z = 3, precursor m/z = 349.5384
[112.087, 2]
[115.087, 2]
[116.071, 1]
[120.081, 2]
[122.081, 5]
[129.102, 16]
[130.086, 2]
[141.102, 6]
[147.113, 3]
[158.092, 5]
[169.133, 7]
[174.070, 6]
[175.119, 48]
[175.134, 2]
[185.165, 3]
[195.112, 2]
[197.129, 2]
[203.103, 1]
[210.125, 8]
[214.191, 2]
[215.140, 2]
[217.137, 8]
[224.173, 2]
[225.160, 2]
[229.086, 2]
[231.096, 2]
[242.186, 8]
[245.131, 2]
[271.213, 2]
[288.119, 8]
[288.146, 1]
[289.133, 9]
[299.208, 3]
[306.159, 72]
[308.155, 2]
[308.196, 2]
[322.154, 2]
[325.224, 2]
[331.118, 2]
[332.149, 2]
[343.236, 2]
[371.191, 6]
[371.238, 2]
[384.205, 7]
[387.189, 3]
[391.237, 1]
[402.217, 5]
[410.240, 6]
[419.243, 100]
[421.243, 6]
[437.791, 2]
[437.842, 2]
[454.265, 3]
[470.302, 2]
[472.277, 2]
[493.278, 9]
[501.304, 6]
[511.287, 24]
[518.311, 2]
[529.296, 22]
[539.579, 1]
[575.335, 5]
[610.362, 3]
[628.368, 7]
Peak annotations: 175.12 -> y1, 306.16 -> y2, 419.24 -> y3, 210.13 -> y3^2, 518.31 -> y4, 575.34 -> y5, 242.19 -> b2, 343.24 -> b3, 472.28 -> b4, 529.30 -> b5, 628.37 -> b6, 158.09 -> y1-NH3, 288.15 -> y2-H2O, 289.13 -> y2-NH3, 402.22 -> y3-NH3, 224.17 -> b2-H2O, 225.16 -> b2-NH3, 325.22 -> b3-H2O, 454.27 -> b4-H2O, 511.29 -> b5-H2O, 214.19 -> a2, 501.30 -> a5, 197.13 -> int LT-H2O, 203.10 -> int TE-CO, 215.14 -> int LT, 217.14 -> int LM-CO, 231.10 -> int TE, 245.13 -> int LM, 288.12 -> int TEG, 387.19 -> int TEGV, 112.09 -> imm(R-NH3)
Best match: KLTEGVLMR
Confidence: confident
Runners-up: none
Modified residues: none; Molecular formula: C45H83N13O13S; Error: -1.9 ppm; Matched intensity: 75%; Bond coverage: 7 of 8; Protein match: E3 ubiquitin-protein ligase RNF31 (RNF31, Q96EP0); Taxon: Homo sapiens; Neutral mass: 1045.593 Da; Order not shown by the fragments: K1-L2

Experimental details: The analysed material came from Homo sapiens. Digestion of the proteins employed trypsin. MS/MS fragmentation: HCD.